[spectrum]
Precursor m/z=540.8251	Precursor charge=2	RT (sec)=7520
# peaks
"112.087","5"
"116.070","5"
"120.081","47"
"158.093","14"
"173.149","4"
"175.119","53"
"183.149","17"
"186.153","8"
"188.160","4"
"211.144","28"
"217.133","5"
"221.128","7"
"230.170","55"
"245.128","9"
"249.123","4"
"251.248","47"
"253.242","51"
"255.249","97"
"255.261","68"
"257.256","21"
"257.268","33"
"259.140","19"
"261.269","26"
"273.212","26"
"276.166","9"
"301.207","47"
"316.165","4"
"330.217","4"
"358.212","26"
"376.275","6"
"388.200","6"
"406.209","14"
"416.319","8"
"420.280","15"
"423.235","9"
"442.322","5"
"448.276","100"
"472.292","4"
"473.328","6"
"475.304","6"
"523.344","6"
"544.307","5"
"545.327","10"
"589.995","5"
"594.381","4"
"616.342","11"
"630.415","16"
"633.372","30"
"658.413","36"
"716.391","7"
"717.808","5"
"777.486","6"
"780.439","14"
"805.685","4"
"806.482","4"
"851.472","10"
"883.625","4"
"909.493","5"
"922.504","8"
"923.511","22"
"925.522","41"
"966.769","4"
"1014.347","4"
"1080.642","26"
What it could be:
#1 [TMT6plex]-AFPLFTR	0.99
Mods: a TMT 6/10/11-plex tag on the N-terminus
Chemical formula: C50[13C]4H82N11[15N]O11
Precursor error: +2.4 ppm
Intensity explained: 48%
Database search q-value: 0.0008
Protein match: Aminopeptidase like 1 (A0A3Q2DV42)
Residues: 130-136
Protein's organism: Cyprinodon variegatus
Precursor neutral mass: 1079.636 Da
What each peak is: 112.087 -> imm. R-NH3, 120.081 -> imm. F, 158.093 -> y1-NH3, 175.119 -> y1, 230.170 -> tag ion, 259.140 -> y2-NH3, 273.212 -> a1, 276.166 -> y2, 301.207 -> b1, 358.212 -> internal FPL, 406.209 -> y3-NH3, 420.280 -> a2, 423.235 -> y3, 448.276 -> b2, 545.327 -> b3, 616.342 -> y5-NH3, 630.415 -> a4, 633.372 -> y5, 658.413 -> b4, 780.439 -> y6, 1080.642 -> p

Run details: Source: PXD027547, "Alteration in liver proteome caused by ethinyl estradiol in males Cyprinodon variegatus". The sample was taken from Cyprinodon variegatus. Sample conditions: run type: fraction series; material: liver; sex: male; TMT mix: 5 ethinyl estradiol 100 ng/L pools and 5 solvent control (DMSO) pools; time: 7 days exposure. The digestion used trypsin. Acquisition instrument: LTQ Orbitrap Elite.